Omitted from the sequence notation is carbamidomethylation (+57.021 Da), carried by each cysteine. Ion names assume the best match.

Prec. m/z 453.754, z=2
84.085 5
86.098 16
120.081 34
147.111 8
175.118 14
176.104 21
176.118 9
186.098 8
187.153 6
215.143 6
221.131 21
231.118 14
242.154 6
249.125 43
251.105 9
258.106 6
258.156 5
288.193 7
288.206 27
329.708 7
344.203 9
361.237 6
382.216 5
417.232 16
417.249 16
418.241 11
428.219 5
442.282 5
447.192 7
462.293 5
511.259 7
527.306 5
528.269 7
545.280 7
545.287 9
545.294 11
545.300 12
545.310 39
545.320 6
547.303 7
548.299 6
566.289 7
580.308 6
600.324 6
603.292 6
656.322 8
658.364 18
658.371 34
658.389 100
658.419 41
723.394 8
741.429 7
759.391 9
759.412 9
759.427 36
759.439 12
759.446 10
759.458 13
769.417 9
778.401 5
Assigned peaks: imm. L/I at 86.098 | imm. F at 120.081 | y1 at 175.118 | a2 at 221.131 | b2 at 249.125 | y2 at 288.206 | b3-H2O at 344.203 | y3 at 417.249 | y4-NH3 at 528.269 | y4 at 545.300 | y5 at 658.389 | y6-H2O at 741.429 | y6 at 759.439
Proposed sequence: FTLQELR, probability 0.99
Elemental formula: C41H67N11O12; Calculated mass: 905.4971 Da; Share of listed intensity explained: 39%; Bond coverage: 6 of 6; Residues the ladder does not order: none

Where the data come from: Species of origin: Homo sapiens. Proteins were cut into peptides with trypsin. Instrument = TripleTOF 5600.